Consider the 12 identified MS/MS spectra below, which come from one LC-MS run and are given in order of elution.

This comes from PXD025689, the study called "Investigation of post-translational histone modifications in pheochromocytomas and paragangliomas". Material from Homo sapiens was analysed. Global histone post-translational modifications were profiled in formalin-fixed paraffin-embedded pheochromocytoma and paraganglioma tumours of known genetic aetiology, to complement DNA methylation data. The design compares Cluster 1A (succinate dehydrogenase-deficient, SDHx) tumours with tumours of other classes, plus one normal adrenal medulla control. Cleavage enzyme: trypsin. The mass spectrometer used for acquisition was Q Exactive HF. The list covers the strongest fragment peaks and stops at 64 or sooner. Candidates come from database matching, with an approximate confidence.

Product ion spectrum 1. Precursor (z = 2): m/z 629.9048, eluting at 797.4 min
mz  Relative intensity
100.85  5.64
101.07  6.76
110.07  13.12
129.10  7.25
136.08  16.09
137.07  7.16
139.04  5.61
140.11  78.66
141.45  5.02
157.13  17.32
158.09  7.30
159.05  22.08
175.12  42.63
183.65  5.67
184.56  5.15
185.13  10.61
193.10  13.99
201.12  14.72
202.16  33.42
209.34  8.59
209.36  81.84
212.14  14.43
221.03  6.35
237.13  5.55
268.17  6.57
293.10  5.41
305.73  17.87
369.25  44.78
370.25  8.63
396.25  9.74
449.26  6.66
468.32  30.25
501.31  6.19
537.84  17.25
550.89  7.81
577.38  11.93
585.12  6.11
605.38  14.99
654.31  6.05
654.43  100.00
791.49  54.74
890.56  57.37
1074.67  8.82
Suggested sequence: K[+56.0262]K[+56.0262]VHPAVVIR
Probability: 0.85
Mods: propionylation on K1 and propionylation on K2; Elemental formula: C59H103N17O13; Precursor error: +2.3 ppm; Intensity explained: 52%; Bonds covered: 5 of 9
Matched peaks:
  110.07 imm H
  157.13 a1
  158.09 y1-NH3
  175.12 y1
  237.13 int. VH
  268.17 int. PAV
  369.25 b2
  396.25 y7^2
  468.32 b3
  537.84 y9^2
  577.38 a4
  605.38 b4
  654.43 y6
  791.49 y7
  890.56 y8
  1074.67 y9

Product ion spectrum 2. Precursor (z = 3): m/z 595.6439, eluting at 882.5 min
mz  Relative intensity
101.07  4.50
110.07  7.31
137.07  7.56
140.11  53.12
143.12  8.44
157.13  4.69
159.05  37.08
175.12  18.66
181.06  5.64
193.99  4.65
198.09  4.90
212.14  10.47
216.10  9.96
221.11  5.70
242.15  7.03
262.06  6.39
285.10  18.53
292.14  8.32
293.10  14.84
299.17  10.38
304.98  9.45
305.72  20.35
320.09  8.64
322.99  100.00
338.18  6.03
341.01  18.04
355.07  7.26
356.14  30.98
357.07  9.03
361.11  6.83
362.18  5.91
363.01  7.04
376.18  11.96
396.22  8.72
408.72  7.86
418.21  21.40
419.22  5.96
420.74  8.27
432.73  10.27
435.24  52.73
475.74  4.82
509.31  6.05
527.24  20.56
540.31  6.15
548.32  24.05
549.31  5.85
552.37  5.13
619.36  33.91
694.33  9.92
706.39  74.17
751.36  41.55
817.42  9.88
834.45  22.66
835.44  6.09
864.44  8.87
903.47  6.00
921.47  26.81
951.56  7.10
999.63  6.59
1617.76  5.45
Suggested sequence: M[+15.9949]HAPGK[+56.0262]GLSQSALPYR
Probability: 0.90
Mods: oxidation on M1 and propionylation on K6; Elemental formula: C78H125N23O23S; Precursor error: +3.3 ppm; Intensity explained: 54%; Bonds covered: 12 of 15
Matched peaks:
  101.07 imm Q
  110.07 imm H
  175.12 y1
  216.10 int. SQ
  221.11 b2-CH4SO
  242.15 int. GK[+56.0262]
  285.10 b2
  292.14 b3-CH4SO
  299.17 int. GK[+56.0262]G
  338.18 y2
  356.14 b3
  376.18 b7^2
  396.22 int. PGK[+56.0262]G
  408.72 y7-H2O^2
  418.21 y3-NH3
  432.73 b8^2
  435.24 y3
  509.31 int. PGK[+56.0262]GL
  548.32 y4
  619.36 y5
  694.33 b6
  706.39 y6
  751.36 b7
  817.42 y7-NH3
  834.45 y7
  864.44 b8
  903.47 y8-H2O
  921.47 y8

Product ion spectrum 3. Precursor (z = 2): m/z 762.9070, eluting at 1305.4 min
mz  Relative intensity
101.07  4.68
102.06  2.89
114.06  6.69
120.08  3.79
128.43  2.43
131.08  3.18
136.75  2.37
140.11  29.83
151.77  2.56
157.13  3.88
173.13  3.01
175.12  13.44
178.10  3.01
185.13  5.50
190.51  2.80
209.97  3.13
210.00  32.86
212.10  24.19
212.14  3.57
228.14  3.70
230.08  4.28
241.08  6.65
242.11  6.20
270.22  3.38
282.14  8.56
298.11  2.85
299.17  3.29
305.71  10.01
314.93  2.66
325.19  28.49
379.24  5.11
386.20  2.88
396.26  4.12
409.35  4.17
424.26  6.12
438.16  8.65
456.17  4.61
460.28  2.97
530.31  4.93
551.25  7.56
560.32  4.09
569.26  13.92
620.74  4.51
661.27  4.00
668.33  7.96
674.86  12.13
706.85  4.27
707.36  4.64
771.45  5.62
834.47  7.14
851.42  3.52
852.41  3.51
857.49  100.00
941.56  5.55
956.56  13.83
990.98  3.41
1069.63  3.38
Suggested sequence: EDPNLVPSISNK[+56.0262]R
Probability: 0.90
Mods: propionylation on K12; Elemental formula: C65H109N19O23; Precursor error: +3.3 ppm; Intensity explained: 45%; Bonds covered: 6 of 12
Matched peaks:
  102.06 a1
  175.12 y1
  325.19 int. PNL
  424.26 int. PNLV
  438.16 b4-H2O
  456.17 b4
  551.25 b5-H2O
  560.32 y4
  569.26 b5
  668.33 b6
  852.41 b8
  857.49 y7
  956.56 y8
  1069.63 y9

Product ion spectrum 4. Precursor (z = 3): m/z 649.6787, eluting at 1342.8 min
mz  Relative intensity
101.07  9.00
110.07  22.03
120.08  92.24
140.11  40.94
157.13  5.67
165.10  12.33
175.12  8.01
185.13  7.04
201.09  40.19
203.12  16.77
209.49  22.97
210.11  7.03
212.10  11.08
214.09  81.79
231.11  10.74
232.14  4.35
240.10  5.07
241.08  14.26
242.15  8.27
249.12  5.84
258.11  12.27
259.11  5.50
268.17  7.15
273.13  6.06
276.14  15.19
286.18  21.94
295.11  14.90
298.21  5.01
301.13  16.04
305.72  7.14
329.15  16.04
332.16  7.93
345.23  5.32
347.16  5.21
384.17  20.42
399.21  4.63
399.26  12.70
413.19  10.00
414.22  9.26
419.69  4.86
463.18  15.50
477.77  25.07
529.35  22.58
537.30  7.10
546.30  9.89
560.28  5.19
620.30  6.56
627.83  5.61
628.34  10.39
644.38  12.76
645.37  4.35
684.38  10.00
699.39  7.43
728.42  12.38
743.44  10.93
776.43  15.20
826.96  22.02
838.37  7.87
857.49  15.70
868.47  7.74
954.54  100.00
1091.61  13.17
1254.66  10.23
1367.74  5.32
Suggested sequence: FM[+15.9949]TK[+56.0262]IYHPNVDK[+56.0262]LGR
Probability: 0.90
Mods: oxidation on M2, propionylation on K4 and propionylation on K12; Elemental formula: C89H139N23O24S; Precursor error: +3.0 ppm; Intensity explained: 57%; Bonds covered: 13 of 14
Matched peaks:
  110.07 imm H
  120.08 imm F
  175.12 y1
  212.10 int. PN
  231.11 b2-CH4SO
  232.14 y2
  268.17 int. TK[+56.0262]-H2O
  273.13 int. YH-CO
  286.18 int. TK[+56.0262]
  295.11 b2
  298.21 int. K[+56.0262]I
  301.13 int. YH
  329.15 int. NVD
  332.16 b3-CH4SO
  345.23 y3
  399.26 int. TK[+56.0262]I
  414.22 int. IYH
  477.77 y8^2
  529.35 y4
  537.30 y9-H2O^2
  546.30 y9^2
  627.83 y10^2
  628.34 p-CH4SO^3
  644.38 y5
  684.38 y11^2
  743.44 y6
  776.43 y12^2
  826.96 y13^2
  857.49 y7
  954.54 y8
  1091.61 y9
  1254.66 y10
  1367.74 y11

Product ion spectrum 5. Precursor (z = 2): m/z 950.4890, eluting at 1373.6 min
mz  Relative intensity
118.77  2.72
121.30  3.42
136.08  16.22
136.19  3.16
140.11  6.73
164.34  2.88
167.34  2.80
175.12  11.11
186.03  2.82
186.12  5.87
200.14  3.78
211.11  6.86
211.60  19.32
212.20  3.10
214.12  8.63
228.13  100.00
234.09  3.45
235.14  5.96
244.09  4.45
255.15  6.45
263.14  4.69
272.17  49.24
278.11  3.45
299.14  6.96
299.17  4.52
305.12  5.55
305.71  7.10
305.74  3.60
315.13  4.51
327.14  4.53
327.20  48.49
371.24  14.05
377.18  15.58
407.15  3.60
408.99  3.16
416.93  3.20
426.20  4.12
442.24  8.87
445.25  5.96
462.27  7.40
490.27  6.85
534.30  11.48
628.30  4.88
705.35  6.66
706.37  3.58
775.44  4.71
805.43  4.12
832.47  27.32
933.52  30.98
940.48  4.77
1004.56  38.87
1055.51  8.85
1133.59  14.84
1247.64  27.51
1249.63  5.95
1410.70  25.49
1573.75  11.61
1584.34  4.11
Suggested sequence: INVYYNEATGGK[+56.0262]YVPR
Probability: 0.90
Mods: propionylation on K12; Elemental formula: C87H130N22O26; Precursor error: +5.7 ppm; Intensity explained: 79%; Bonds covered: 12 of 15
Matched peaks:
  136.08 imm Y
  175.12 y1
  186.12 int. NV-CO
  200.14 a2
  211.11 b2-NH3
  214.12 int. NV
  228.13 b2
  235.14 int. VY-CO
  244.09 int. NE
  255.15 y2-NH3
  263.14 int. VY
  272.17 y2
  299.14 int. YY-CO
  299.17 int. GGK[+56.0262]
  315.13 int. NEA
  327.14 int. YY
  327.20 b3
  371.24 y3
  377.18 int. NVY
  407.15 int. YNE
  462.27 a4
  490.27 b4
  534.30 y4
  832.47 y7
  933.52 y8
  1004.56 y9
  1133.59 y10
  1247.64 y11
  1410.70 y12
  1573.75 y13

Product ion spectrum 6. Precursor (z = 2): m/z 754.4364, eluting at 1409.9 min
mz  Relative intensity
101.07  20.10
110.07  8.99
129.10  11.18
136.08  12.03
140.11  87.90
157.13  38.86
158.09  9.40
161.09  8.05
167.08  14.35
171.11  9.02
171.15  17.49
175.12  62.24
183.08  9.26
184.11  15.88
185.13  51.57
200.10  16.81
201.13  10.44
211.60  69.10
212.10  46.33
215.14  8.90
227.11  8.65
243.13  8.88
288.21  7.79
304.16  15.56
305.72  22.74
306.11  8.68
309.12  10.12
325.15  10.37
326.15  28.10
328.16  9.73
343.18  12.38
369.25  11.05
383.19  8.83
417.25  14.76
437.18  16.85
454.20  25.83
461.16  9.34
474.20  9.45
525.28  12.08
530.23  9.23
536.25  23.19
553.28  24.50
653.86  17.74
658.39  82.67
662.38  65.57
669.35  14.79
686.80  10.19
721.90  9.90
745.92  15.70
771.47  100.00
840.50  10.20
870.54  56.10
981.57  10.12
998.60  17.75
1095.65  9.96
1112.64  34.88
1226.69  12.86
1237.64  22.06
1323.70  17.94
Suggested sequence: AIPNNQVLGK[+56.0262]IER
Probability: 0.90
Mods: propionylation on K10; Elemental formula: C66H114N20O20; Precursor error: +4.3 ppm; Intensity explained: 57%; Bonds covered: 10 of 12
Matched peaks:
  101.07 imm Q
  157.13 a2
  158.09 y1-NH3
  175.12 y1
  184.11 int. PN-CO
  185.13 b2
  212.10 int. PN
  215.14 int. IE-CO
  243.13 int. IE
  304.16 y2
  326.15 int. PNN
  417.25 y3
  454.20 int. PNNQ
  653.86 y11-NH3^2
  658.39 y5
  662.38 y11^2
  745.92 p-NH3^2
  771.47 y6
  870.54 y7
  981.57 y8-NH3
  998.60 y8
  1112.64 y9
  1226.69 y10

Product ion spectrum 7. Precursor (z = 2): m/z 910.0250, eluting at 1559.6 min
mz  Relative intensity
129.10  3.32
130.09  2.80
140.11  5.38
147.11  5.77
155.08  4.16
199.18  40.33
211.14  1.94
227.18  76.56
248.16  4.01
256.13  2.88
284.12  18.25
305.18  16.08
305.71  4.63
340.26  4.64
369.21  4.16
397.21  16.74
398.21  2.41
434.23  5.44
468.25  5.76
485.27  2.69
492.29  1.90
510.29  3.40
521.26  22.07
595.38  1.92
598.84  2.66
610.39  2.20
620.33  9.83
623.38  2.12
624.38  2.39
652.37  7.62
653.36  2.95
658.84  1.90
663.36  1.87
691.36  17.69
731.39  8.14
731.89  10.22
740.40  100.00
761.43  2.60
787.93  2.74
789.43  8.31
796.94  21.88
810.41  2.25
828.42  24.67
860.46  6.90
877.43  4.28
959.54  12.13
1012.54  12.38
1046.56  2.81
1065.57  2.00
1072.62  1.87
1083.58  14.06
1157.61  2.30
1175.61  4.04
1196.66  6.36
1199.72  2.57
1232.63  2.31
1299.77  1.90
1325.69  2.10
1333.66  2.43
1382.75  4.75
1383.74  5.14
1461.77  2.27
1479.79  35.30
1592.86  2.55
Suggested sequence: LLLPGELAK[+56.0262]HAVSEGTK
Probability: 0.90
Mods: propionylation on K9; Elemental formula: C82H139N21O25; Precursor error: +5.7 ppm; Intensity explained: 84%; Bonds covered: 14 of 16
Matched peaks:
  129.10 y1-H2O
  130.09 y1-NH3
  147.11 y1
  155.08 int. PG
  199.18 a2
  211.14 int. LP
  227.18 b2
  248.16 y2
  284.12 int. PGE
  305.18 y3
  340.26 b3
  397.21 int. LPGE
  434.23 y4
  468.25 int. PGELA
  492.29 int. K[+56.0262]HAV
  521.26 y5
  595.38 a6
  598.84 y11^2
  620.33 y6
  623.38 b6
  652.37 int. PGELAK[+56.0262]
  663.36 y12^2
  691.36 y7
  731.39 y14-H2O^2
  731.89 y14-NH3^2
  740.40 y14^2
  787.93 y15-H2O^2
  796.94 y15^2
  810.41 y8-H2O
  828.42 y8
  1012.54 y9
  1065.57 y10-H2O
  1083.58 y10
  1196.66 y11
  1199.72 b11
  1461.77 y14-H2O
  1479.79 y14
  1592.86 y15

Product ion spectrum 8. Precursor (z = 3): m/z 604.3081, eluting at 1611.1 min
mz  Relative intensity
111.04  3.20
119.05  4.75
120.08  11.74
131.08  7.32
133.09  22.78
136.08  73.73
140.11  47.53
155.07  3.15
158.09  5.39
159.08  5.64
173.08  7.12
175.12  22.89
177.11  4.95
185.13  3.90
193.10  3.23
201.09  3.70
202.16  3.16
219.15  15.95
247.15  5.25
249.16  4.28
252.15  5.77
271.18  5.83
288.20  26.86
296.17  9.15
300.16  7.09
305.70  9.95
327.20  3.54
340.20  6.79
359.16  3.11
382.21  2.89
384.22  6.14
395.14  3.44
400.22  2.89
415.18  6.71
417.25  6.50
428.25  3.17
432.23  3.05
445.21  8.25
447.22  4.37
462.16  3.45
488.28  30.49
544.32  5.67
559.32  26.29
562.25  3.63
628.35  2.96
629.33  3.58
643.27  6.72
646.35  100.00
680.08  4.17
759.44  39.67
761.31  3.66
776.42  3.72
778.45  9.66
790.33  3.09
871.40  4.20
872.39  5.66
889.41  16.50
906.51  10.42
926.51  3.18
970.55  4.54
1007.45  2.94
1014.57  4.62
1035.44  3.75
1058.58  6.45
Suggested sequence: VFDK[+56.0262]DGNGYISAAELR
Probability: 0.90
Mods: propionylation on K4; Elemental formula: C80H123N21O27; Precursor error: +7.0 ppm; Intensity explained: 66%; Bonds covered: 9 of 15
Matched peaks:
  120.08 imm F
  131.08 int. SA-CO
  136.08 imm Y
  158.09 y1-NH3
  159.08 int. SA
  175.12 y1
  201.09 int. AE
  219.15 a2
  247.15 b2
  271.18 y2-NH3
  288.20 y2
  300.16 int. DK[+56.0262]
  359.16 int. SAAE
  400.22 y3-NH3
  415.18 int. DK[+56.0262]D
  417.25 y3
  445.21 b8^2
  447.22 int. FDK[+56.0262]
  488.28 y4
  559.32 y5
  562.25 int. FDK[+56.0262]D
  628.35 y6-H2O
  629.33 y6-NH3
  646.35 y6
  759.44 y7
  871.40 b8-H2O
  872.39 b8-NH3
  889.41 b8
  1035.44 b9-NH3

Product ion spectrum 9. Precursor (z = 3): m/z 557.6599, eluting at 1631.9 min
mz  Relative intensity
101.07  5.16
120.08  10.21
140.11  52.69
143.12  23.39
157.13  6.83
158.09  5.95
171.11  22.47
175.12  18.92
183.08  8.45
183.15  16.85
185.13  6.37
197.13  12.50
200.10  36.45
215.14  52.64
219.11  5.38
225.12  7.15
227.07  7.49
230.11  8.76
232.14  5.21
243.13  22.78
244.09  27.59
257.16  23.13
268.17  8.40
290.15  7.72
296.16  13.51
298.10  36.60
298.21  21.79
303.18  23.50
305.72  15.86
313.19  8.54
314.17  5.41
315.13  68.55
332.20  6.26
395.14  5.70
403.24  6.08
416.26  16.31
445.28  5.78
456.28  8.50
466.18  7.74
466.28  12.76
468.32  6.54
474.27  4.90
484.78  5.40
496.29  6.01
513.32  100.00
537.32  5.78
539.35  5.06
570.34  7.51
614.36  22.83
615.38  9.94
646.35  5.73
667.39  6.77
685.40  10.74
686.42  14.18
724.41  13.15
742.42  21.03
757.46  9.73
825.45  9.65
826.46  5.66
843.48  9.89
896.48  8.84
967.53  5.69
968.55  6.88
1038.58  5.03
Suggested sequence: AVLK[+56.0262]FAAATGATPIAGR
Probability: 0.90
Mods: propionylation on K4; Elemental formula: C76H127N21O21; Precursor error: +3.8 ppm; Intensity explained: 52%; Bonds covered: 14 of 16
Matched peaks:
  120.08 imm F
  143.12 a2
  157.13 int. IA-CO
  158.09 y1-NH3
  171.11 b2
  175.12 y1
  185.13 int. IA
  219.11 int. FA
  230.11 int. ATG
  232.14 y2
  257.16 y5^2
  290.15 int. FAA
  298.21 int. LK[+56.0262]
  303.18 y3
  403.24 int. K[+56.0262]FA
  416.26 y4
  445.28 int. LK[+56.0262]F
  456.28 b9-H2O^2
  468.32 b4
  474.27 int. K[+56.0262]FAA
  484.78 b10-H2O^2
  496.29 y5-NH3
  513.32 y5
  614.36 y6
  615.38 b5
  667.39 y7-H2O
  685.40 y7
  686.42 b6
  724.41 y8-H2O
  742.42 y8
  757.46 b7
  825.45 y9-H2O
  843.48 y9
  896.48 y10-H2O
  967.53 y11-H2O
  968.55 b10-H2O
  1038.58 y12-H2O

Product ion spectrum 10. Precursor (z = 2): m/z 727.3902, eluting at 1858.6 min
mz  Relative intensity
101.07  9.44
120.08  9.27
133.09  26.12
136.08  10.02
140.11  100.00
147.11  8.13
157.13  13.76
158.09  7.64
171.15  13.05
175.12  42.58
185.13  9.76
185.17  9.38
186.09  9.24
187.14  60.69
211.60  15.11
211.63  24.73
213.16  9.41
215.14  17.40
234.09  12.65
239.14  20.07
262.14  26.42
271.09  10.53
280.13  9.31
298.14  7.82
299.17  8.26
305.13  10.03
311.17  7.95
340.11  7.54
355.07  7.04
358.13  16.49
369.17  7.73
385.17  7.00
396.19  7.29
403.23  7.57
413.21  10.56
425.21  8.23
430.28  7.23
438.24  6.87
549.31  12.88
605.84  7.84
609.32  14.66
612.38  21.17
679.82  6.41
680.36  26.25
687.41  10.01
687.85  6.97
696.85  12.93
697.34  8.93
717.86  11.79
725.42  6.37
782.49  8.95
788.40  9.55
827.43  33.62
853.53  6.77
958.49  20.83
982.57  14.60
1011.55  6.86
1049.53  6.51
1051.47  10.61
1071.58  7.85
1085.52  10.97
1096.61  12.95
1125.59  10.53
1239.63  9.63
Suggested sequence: TLNNK[+56.0262]FASFIDK
Probability: 0.90
Mods: propionylation on K5; Elemental formula: C67H104N16O20; Precursor error: +3.1 ppm; Intensity explained: 27%; Bonds covered: 8 of 11
Matched peaks:
  120.08 imm F
  147.11 y1
  187.14 a2
  215.14 b2
  262.14 y2
  311.17 b3-H2O
  403.23 int. K[+56.0262]FA
  413.21 int. NNK[+56.0262]
  609.32 y5
  680.36 y6
  827.43 y7
  1011.55 y8
  1125.59 y9
  1239.63 y10

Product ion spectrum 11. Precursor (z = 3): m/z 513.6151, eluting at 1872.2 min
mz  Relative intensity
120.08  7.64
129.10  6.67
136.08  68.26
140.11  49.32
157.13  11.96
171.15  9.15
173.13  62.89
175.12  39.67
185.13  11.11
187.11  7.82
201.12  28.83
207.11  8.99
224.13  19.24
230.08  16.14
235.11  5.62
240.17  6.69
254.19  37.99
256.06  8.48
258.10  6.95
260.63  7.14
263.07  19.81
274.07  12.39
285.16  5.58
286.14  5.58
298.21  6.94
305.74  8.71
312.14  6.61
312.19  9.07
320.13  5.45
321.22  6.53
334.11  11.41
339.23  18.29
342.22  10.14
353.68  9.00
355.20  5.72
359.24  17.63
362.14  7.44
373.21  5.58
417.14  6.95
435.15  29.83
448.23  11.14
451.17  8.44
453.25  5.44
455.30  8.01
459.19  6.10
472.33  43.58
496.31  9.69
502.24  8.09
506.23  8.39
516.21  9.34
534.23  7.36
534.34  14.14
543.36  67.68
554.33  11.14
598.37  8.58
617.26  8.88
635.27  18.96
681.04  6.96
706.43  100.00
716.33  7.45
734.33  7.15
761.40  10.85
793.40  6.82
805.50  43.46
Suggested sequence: TVTAM[+15.9949]DVVYALK[+56.0262]R
Probability: 0.90
Mods: oxidation on M5 and propionylation on K12; Elemental formula: C68H115N17O21S; Precursor error: +3.9 ppm; Intensity explained: 62%; Bonds covered: 9 of 12
Matched peaks:
  136.08 imm Y
  157.13 int. AL-CO
  173.13 a2
  175.12 y1
  185.13 int. AL
  201.12 b2
  207.11 int. YA-CO
  235.11 int. YA
  263.07 int. M[+15.9949]D
  298.21 int. LK[+56.0262]
  320.13 int. TAM[+15.9949]
  334.11 int. AM[+15.9949]D
  342.22 y2-NH3
  355.20 b4-H2O
  359.24 y2
  362.14 int. M[+15.9949]DV
  373.21 b4
  435.15 int. TAM[+15.9949]D
  455.30 y3-NH3
  472.33 y3
  502.24 b5-H2O
  543.36 y4
  617.26 b6-H2O
  635.27 b6
  706.43 y5
  716.33 b7-H2O
  805.50 y6

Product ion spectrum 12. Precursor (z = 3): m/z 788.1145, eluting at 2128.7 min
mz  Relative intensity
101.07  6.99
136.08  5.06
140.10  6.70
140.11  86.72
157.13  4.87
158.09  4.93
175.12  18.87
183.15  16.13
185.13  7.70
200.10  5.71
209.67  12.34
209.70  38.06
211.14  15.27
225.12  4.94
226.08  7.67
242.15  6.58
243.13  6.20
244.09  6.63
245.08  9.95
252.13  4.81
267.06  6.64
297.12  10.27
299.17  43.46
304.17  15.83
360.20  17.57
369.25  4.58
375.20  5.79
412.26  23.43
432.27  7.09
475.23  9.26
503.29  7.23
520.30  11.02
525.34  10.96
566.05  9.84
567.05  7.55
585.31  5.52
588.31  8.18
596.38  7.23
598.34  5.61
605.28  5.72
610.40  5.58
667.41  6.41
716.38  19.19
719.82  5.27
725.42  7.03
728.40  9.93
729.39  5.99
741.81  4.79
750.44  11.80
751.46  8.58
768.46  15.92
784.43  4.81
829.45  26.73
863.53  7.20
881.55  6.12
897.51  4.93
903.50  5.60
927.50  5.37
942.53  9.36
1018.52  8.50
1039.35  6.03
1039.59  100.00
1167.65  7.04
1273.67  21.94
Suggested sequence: NK[+56.0262]IIAATIENAQPILQIDNAR
Probability: 0.90
Mods: propionylation on K2; Elemental formula: C103H176N30O33; Precursor error: +8.5 ppm; Intensity explained: 58%; Bonds covered: 16 of 20
Matched peaks:
  101.07 imm Q
  157.13 int. IA-CO
  158.09 y1-NH3
  175.12 y1
  183.15 int. PI-CO
  185.13 int. IA
  200.10 int. AQ
  211.14 int. PI
  225.12 int. IE-H2O
  226.08 int. EN-H2O
  242.15 int. LQ
  243.13 int. IE
  244.09 int. EN
  299.17 b2
  360.20 y3
  369.25 int. IIAA
  412.26 b3
  432.27 b8-H2O^2
  475.23 y4
  520.30 y9^2
  525.34 b4
  588.31 y5
  596.38 b5
  598.34 b11^2
  667.41 b6
  716.38 y6
  750.44 b7-H2O
  768.46 b7
  829.45 y7
  863.53 b8-H2O
  881.55 b8
  942.53 y8
  1039.59 y9
  1167.65 y10